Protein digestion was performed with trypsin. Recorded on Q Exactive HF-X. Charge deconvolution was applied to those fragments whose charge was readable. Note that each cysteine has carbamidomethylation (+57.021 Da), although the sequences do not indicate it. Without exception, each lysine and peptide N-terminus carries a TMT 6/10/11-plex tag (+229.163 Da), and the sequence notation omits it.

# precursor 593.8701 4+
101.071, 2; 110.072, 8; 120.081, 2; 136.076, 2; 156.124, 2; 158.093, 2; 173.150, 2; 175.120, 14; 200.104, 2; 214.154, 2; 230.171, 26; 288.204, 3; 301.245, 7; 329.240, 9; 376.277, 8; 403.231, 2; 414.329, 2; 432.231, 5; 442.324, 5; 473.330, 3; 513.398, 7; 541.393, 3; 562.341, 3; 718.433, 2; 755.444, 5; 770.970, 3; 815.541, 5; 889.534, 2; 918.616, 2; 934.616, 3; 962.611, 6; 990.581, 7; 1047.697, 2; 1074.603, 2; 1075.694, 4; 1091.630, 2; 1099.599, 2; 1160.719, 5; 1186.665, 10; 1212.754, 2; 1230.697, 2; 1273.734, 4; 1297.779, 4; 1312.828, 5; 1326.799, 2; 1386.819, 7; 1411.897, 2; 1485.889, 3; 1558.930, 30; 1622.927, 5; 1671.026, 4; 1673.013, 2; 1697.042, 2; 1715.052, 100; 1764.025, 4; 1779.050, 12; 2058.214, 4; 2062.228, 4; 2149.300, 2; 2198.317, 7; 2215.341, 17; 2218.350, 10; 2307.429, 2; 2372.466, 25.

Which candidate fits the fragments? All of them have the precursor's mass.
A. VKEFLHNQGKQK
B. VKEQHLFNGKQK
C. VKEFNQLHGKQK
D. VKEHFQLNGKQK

Answer: A

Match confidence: very high
Peak assignments:
mz,ion
376.277,y1
918.616,y4
1160.719,y6
1297.779,y7
329.240,b1
815.541,b3
962.611,b4
1075.694,b5
1212.754,b6
1326.799,b7
990.581,b11-NH3²⁺
301.245,a1
934.616,a4
1047.697,a5
2372.466,precursor
101.071,immonium Q
110.072,immonium H
120.081,immonium F
230.171,whole tag